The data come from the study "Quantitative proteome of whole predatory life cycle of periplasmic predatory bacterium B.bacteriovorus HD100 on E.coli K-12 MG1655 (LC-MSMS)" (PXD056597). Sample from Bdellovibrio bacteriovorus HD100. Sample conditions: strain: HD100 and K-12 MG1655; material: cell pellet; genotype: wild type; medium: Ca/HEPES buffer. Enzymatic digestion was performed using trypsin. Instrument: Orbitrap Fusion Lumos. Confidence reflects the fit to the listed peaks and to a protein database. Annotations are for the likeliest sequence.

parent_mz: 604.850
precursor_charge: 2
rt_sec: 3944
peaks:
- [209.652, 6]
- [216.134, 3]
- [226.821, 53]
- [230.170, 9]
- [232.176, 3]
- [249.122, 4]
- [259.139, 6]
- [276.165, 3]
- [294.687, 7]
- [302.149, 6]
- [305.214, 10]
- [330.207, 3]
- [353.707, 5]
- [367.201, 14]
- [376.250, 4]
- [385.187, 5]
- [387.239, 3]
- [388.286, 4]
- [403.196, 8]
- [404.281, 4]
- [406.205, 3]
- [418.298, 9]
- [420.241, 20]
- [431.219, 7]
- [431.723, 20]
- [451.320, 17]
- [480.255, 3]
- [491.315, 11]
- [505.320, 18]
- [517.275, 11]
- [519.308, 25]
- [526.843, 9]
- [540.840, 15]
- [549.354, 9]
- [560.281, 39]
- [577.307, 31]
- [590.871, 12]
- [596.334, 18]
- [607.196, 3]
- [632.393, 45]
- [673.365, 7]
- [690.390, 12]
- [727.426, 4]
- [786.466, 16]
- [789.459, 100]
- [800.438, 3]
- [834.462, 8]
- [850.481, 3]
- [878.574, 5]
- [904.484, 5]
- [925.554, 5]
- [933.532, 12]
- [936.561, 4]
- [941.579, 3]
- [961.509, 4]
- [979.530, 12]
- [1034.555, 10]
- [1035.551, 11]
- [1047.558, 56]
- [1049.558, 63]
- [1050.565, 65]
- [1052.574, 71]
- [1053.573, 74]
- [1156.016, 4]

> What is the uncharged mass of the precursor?
Applying (m/z − 1.00728) × 2 yields 1207.685 Da.

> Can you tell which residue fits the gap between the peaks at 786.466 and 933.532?
The difference is 147.066, which corresponds to phenylalanine (F), residue mass 147.068.

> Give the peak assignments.
276.165 -> y2, 480.255 -> y4, 577.307 -> y5, 690.390 -> y6, 789.459 -> y7, 420.241 -> b1, 519.308 -> b2, 632.393 -> b3, 786.466 -> b5, 933.532 -> b6, 259.139 -> y2-NH3, 406.205 -> y3-NH3, 560.281 -> y5-NH3, 673.365 -> y6-NH3, 491.315 -> a2, 596.334 -> parent-NH3^2, 302.149 -> internal PGF, 403.196 -> internal PGFT, 305.214 -> cleaved tag

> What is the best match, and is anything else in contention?
- [TMTpro]-DVLPGFTR	0.99

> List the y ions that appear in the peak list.
y2, y4, y5, y6 and y7.

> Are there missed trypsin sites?
Missed sites: 0.